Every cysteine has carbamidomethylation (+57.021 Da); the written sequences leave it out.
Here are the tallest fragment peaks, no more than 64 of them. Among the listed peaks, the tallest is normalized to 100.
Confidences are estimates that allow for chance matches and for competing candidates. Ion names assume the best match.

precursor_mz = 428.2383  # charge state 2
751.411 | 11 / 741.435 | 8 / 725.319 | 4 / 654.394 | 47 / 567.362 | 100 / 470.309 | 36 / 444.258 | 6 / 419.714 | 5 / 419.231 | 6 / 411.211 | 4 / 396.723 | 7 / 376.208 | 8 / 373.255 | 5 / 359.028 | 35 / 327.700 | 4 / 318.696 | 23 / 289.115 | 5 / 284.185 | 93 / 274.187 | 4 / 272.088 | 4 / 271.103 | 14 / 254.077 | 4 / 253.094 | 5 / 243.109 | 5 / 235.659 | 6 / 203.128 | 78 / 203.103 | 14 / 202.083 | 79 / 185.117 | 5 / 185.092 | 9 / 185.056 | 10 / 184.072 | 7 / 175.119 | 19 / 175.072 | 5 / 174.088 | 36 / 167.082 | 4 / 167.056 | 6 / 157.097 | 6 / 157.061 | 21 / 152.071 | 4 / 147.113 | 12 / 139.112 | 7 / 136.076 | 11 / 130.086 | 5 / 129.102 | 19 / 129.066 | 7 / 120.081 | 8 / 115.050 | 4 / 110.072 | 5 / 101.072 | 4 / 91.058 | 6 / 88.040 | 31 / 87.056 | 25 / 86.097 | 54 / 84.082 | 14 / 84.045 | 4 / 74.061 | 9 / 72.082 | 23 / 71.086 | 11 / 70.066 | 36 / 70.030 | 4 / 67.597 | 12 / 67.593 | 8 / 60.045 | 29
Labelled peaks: imm(S) (60.045); imm(P) (70.066); imm(V) (72.082); a1 (87.056); internal SS-H2O (157.061); internal SP-CO (157.097); internal SP-H2O (167.082); a2 (174.088); internal SS (175.072); y1 (175.119); b2-H2O (184.072); b2-NH3 (185.056); internal SP (185.092); b2 (202.083); y4(2+) (235.659); b3-H2O (271.103); b3-NH3 (272.088); y2 (274.187); y5(2+) (284.185); b3 (289.115); y6-H2O(2+) (318.696); y6(2+) (327.700); y3 (373.255); precursor-H2O(2+) (419.231); y4 (470.309); y5 (567.362); y6 (654.394)
Candidates, best first: {"NSSPPVVR": "99%"}
Theoretical neutral mass: 854.4610 Da
Mass error: +1.2 ppm
Intensity explained: 59%
Bond coverage: 6 of 7
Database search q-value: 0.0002
Taxon: Pristionchus pacificus
Measured neutral mass: 854.462 Da
Order not shown by the fragments: N1-S2

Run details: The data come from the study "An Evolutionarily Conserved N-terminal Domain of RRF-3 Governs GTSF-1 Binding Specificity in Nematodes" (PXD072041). Organisms in this study: Caenorhabditis briggsae and Pristionchus pacificus. Recorded for this sample: material: whole animals (gravid adults); genotype: wild type; treatment: IgG control (rabbit IgG); time: adult; extract: immunoprecipitation. The protease used was trypsin. How were the spectra acquired? On Q Exactive Plus, using HCD.